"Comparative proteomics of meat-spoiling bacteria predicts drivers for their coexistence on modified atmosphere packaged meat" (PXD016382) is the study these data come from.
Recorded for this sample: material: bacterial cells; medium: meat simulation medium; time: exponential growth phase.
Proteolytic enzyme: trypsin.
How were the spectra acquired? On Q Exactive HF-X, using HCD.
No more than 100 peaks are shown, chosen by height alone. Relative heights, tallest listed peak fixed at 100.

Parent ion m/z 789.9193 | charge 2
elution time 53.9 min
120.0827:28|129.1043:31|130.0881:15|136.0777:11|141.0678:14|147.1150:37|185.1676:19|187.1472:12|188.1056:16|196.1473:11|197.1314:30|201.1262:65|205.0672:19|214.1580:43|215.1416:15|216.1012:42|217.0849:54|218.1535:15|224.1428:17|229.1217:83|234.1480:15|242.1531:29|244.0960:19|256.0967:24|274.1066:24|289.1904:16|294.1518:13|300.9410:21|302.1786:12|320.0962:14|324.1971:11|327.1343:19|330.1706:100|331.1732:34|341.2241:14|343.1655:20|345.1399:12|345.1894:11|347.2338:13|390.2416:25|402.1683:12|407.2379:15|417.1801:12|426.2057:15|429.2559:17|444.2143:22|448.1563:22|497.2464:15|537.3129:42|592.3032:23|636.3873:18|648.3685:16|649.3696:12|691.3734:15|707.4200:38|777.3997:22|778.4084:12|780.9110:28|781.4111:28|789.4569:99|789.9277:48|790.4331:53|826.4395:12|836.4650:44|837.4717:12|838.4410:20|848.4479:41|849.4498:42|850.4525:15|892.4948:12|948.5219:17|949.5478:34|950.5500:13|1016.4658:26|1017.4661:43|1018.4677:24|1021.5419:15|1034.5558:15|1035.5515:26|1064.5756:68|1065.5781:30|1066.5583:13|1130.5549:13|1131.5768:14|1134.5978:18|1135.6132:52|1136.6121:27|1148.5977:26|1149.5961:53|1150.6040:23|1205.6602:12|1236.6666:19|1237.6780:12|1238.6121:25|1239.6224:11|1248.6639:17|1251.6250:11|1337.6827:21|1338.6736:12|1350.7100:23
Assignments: y1 = 147.12; y2 = 218.15; y3 = 289.19; y4 = 390.24; y5 = 537.31; y6 = 636.39; y7 = 707.42; y8 = 836.47; y9 = 949.55; y10 = 1064.58; y11 = 1135.61; y12 = 1236.67; y13 = 1350.71; b2 = 229.12; b3 = 343.17; b4 = 444.21; y1-18 = 129.10; y1-17 = 130.09; b4-18 = 426.21; b5-18 = 497.25; a2 = 201.13; precursor-18(2+) = 780.91; internal NTAD = 402.17; imm F = 120.08; precursor-18(2+) isotope = 781.41; y8 isotope = 837.47; y9 isotope = 950.55; y10 isotope = 1065.58; y11 isotope = 1136.61; y12 isotope = 1237.68
Likeliest peptide: VENTADLEAVFTAAK
Estimated probability: 0.99
PTMs: none; Molecular formula: C69H111N17O25; Precursor error: +19.2 ppm; Explained intensity: 35%
Likely also present: TDLVNSVAEATELSK/2 at m/z 788.92, with b2 = 217.08; y2 = 234.15; b3 = 330.17; y3 = 347.23; y6 = 648.37; y8 = 848.45; y10 = 1034.56; y11 = 1148.60